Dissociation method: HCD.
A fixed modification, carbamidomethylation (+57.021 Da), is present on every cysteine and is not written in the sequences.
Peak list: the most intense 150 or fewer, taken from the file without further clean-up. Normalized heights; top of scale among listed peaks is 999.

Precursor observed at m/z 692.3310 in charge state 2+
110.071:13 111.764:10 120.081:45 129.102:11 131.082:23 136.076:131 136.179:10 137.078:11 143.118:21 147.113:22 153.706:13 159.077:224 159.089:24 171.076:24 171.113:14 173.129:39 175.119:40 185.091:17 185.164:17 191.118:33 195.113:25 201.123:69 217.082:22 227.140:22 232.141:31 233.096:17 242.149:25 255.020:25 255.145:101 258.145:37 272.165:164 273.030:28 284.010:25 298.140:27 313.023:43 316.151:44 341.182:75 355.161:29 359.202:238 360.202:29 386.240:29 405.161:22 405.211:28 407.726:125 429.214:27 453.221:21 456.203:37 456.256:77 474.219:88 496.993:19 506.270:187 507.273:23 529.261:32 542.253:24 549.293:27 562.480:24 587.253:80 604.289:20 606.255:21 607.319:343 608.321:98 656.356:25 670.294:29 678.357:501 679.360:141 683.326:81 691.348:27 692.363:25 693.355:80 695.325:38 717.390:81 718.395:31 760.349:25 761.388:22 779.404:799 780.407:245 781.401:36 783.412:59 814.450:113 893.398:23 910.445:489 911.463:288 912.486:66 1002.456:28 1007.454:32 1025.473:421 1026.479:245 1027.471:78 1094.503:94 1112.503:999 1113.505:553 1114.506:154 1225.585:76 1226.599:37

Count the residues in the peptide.
Peptide length = 13 residues.

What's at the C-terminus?
R, arginine.

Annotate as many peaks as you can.
  175.12 y1
  359.20 y3
  506.27 y4
  607.32 y5
  678.36 y6
  779.40 y7
  910.45 y8
  1225.59 y11
  159.08 b2
  272.17 b3
  474.22 b5
  1025.47 b10
  1112.50 b11
  255.15 y2-NH3
  761.39 y7-H2O
  604.29 y11-H2O++
  341.18 b4-H2O
  456.20 b5-H2O
  587.25 b6-H2O
  1007.45 b10-H2O
  131.08 a2
  683.33 precursor-H2O++
  143.12 internal GL-CO
  171.11 internal GL
  173.13 internal LS-CO
  185.09 internal SP
  201.12 internal LS
  233.10 internal MT
  258.15 internal GLS
  298.14 internal LSD-H2O
  316.15 internal LSD
  120.08 immonium F
  360.20 y3 isotope
  507.27 y4 isotope
  608.32 y5 isotope
  679.36 y6 isotope
  780.41 y7 isotope
  1026.48 b10 isotope
  1113.51 b11 isotope
  1114.51 b11 2nd isotope
  1226.60 y11 isotope

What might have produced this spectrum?
TGLSDMTATFSPR 99%

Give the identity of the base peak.
m/z 1112.503 represents b11, namely the first 11 residues (TGLSDMTATFS), charge 1+.